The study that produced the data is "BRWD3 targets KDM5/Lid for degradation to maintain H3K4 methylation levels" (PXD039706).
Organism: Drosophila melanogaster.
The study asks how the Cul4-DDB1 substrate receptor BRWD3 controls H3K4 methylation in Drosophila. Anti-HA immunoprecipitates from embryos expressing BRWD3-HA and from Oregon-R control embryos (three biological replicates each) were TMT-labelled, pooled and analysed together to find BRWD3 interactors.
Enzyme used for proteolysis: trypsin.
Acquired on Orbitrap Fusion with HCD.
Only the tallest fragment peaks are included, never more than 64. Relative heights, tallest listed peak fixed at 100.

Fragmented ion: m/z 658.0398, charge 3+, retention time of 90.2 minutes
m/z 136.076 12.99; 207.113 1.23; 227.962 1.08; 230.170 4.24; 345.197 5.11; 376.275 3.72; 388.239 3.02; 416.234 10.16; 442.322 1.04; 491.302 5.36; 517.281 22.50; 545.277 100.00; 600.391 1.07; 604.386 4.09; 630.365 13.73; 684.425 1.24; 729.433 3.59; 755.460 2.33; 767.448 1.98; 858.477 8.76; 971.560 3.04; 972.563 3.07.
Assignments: {"Imm-Y": 136.076, "whole tag": 230.170, "y1": 376.275, "b2": 442.322, "y2": 491.302, "b4": 600.391, "y3": 604.386, "b5": 729.433, "y4": 767.448, "b6": 858.477, "b7": 971.560, "b7+i": 972.563}
Proposed sequence: [+229.1629]-VLGTEELYAYLDK[+229.1629]
Match probability: 99%
Modifications: a TMT 6/10/11-plex tag on the N-terminus and a TMT 6/10/11-plex tag on K13 | Mass error: +0.3 ppm | Backbone bonds with an ion: 9 of 12 | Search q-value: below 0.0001 | Protein: Casein kinase II subunit alpha (CkIIalpha, P08181)